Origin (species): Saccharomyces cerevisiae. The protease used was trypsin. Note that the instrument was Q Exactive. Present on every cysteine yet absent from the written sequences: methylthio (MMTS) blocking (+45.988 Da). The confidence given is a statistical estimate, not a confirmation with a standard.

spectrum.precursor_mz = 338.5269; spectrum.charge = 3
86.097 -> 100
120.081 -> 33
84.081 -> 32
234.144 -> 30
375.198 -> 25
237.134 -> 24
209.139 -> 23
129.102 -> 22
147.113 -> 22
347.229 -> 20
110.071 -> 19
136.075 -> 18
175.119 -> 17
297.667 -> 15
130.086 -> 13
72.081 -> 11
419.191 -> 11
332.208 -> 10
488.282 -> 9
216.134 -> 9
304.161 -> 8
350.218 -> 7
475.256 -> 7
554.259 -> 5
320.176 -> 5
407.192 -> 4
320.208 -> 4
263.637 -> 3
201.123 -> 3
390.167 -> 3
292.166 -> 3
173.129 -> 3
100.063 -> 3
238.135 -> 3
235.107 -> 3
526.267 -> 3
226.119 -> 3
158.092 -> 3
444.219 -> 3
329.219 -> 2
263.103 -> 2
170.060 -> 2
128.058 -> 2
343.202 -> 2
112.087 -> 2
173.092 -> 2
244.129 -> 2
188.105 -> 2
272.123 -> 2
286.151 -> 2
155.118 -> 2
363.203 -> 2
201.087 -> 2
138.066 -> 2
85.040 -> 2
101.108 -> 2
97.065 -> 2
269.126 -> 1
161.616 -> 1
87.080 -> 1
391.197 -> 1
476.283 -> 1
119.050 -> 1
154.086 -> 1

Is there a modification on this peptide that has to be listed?
No, none to report.

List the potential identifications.
YKDFILSK
Confidence: 99%
Other possibilities: n/a

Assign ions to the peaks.
147.113 y(1); 234.144 y(2); 347.229 y(3); 292.166 b(2); 407.192 b(3); 554.259 b(4); 129.102 y(1)-H2O; 130.086 y(1)-NH3; 216.134 y(2)-H2O; 329.219 y(3)-H2O; 390.167 b(3)-NH3; 526.267 a(4); 173.129 internal LS-CO; 201.123 internal LS; 235.107 internal DF-CO; 244.129 internal KD; 263.103 internal DF; 391.197 internal KDF; 84.081 Imm-K-NH3; 86.097 Imm-L/I; 101.108 Imm-K; 120.081 Imm-F; 136.075 Imm-Y

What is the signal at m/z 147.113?
Assignment for m/z 147.113: y(1), i.e. the last residue (K), charge 1+.

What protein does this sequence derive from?
Peptide-N(4)-(N-acetyl-beta-glucosaminyl)asparagine amidase (PNG1, Q02890), residues 23 to 30.

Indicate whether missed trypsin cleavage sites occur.
1: after K2.

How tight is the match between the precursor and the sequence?
The mass error is -0.5 ppm, as the calculated m/z is 338.5271.